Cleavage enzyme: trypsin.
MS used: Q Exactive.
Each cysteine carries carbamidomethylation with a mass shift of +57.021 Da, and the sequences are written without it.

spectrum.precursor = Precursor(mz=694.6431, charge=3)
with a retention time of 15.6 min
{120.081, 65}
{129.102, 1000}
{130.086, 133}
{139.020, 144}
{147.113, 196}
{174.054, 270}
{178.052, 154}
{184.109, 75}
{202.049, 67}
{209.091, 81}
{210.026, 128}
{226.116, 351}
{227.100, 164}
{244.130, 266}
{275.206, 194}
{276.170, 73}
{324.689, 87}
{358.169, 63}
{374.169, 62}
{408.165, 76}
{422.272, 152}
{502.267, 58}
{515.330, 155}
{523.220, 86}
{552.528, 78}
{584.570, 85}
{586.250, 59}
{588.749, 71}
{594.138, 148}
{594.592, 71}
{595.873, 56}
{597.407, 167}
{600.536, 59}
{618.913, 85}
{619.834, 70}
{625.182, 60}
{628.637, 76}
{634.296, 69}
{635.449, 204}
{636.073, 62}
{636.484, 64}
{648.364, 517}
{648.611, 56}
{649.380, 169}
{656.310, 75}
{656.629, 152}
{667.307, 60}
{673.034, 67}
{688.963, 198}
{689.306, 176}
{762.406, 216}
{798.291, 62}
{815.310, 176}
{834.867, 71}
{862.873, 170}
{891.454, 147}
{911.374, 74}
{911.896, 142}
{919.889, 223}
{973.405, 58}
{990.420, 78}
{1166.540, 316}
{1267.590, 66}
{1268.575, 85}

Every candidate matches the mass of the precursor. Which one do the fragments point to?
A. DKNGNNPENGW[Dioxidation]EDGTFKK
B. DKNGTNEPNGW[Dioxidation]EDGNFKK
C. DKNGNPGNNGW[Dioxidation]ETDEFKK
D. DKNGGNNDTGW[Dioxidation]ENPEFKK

D = DKNGGNNDTGW[Dioxidation]ENPEFKK.

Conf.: 90%
Assigned peaks: 120.081 -> immonium F; 129.102 -> y1-H2O; 130.086 -> y1-NH3; 147.113 -> y1; 226.116 -> b2-H2O; 227.100 -> b2-NH3; 244.130 -> b2; 275.206 -> y2; 276.170 -> internal FK; 324.689 -> y5 2+; 358.169 -> b3; 374.169 -> internal PEF; 408.165 -> b8 2+; 422.272 -> y3; 586.250 -> b6; 634.296 -> y10 2+; 648.364 -> y5; 688.963 -> precursor-NH3 3+; 762.406 -> y6; 798.291 -> b8-NH3; 815.310 -> b8; 862.873 -> y15 2+; 891.454 -> y7; 911.374 -> y16-NH3 2+; 919.889 -> y16 2+; 973.405 -> b10; 1166.540 -> y9; 1267.590 -> y10